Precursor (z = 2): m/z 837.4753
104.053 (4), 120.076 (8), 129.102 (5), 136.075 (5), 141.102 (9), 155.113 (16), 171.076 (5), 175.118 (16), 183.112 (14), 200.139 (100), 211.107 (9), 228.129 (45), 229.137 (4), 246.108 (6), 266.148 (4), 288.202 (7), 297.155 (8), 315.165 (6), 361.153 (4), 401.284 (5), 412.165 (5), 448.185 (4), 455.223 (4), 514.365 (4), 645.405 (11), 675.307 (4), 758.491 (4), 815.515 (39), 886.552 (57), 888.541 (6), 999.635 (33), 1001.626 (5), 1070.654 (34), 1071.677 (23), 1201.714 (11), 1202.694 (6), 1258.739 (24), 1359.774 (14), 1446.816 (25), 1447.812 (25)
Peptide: NISTGMAIAGIMLLLR
Probability correct: 99%
Elemental formula: C73H132N20O20S2
Calculated monoisotopic mass: 1672.9368 Da
Intensity explained: 68%
Cleavages seen: 13 of 15
Source protein: Protein C3orf33 (C3orf33, Q6P1S2)
Residues: 39-54
Measured neutral mass: 1672.936 Da
Residues whose order the peaks leave open: N1-I2, M6-A7
Fragment matches: 200.139 = a(2)+, 886.552 = y(8)+, 815.515 = y(7)+, 999.635 = y(9)+, 1447.812 = y(14)+ 13C, 1446.816 = y(14)+, 1258.739 = y(12)+, 175.118 = y(1)+, 1359.774 = y(13)+, 645.405 = y(5)+, 1201.714 = y(11)+, 211.107 = b(2)-NH3+, 297.155 = b(3)-H2O+, 288.202 = y(2)+, 315.165 = b(3)+, 246.108 = int STG, 401.284 = y(3)+, 455.223 = b(5)-H2O+, 758.491 = y(6)+, 361.153 = int TGMA, 675.307 = b(7)+, 104.053 = immonium M, 514.365 = y(4)+

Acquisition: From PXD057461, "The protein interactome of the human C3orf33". Biological source: Homo sapiens. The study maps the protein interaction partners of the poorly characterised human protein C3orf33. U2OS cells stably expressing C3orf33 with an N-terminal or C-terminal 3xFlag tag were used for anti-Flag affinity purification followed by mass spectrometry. Sample conditions: strain: U2OS; material: cells; genotype: stable expression of 3xFlag-tagged C3orf33; treatment: anti-Flag affinity purification; medium: DMEM high glucose with 10% FBS; extract: anti-Flag bead eluate (3xFlag peptide competition). Digested with trypsin. Data were collected on Q Exactive.